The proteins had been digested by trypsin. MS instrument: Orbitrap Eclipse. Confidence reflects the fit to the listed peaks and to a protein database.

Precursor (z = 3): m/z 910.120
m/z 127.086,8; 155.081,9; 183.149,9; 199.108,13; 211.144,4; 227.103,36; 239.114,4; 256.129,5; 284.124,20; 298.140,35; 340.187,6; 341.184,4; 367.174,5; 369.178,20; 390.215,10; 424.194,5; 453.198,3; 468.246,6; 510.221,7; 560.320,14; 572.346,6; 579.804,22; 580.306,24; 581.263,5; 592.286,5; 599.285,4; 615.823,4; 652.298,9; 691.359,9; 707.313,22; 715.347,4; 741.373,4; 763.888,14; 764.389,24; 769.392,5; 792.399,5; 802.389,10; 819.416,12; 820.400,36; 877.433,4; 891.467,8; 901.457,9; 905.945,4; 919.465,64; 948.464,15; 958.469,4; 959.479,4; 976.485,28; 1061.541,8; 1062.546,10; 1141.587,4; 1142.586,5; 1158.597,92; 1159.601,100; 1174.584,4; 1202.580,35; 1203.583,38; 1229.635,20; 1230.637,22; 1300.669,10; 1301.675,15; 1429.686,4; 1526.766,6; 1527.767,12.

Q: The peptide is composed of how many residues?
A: A total of 27 residues.

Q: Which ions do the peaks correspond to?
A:
  390.22 y3 +GWK
  560.32 y5 +GL
  691.36 y6 +M
  819.42 y7 +Q
  948.46 y8 +E
  1061.54 y9 +L
  1158.60 y10 +P
  579.80 y10^2+
  1229.64 y11 +A
  1300.67 y12 +A
  1526.77 y14 +PE
  763.89 y14^2+
  239.11 b2 +TH
  367.17 b4 +GA
  424.19 b5 +G
  592.29 b7 +PA
  707.31 b8 +D
  820.40 b9 +L
  919.47 b10 +V
  976.49 b11 +G
  1202.58 b13 +PE
  1141.59 y10-NH3
  802.39 b9-H2O
  901.46 b10-H2O
  958.47 b11-H2O
  792.40 a9
  891.47 a10
  1174.58 a13
  127.09 internal GP-CO
  155.08 internal GP
  183.15 internal PL-CO
  199.11 internal PE-CO
  211.14 internal PL
  227.10 internal PE
  284.12 internal PAD
  298.14 internal PEA
  340.19 internal PLE
  369.18 internal PEAA
  453.20 internal PEPE
  468.25 internal PLEQ
  599.29 internal PLEQM
  580.31 y10^2+ 13C
  764.39 y14^2+ 13C
  959.48 b11-H2O 13C
  1062.55 y9 13C
  1142.59 y10-NH3 13C
  1159.60 y10 13C
  1203.58 b13 13C
  1230.64 y11 13C
  1301.68 y12 13C

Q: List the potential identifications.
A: THGAGPADLVGPEPEAAPLEQMGLGWK [99%]

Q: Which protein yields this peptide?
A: Catalase-peroxidase (katG, P9WIE5), residues 275 to 301.

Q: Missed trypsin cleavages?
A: No missed cleavages.

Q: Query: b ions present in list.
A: b2, b4, b5, b7, b8, b9, b10, b11 and b13.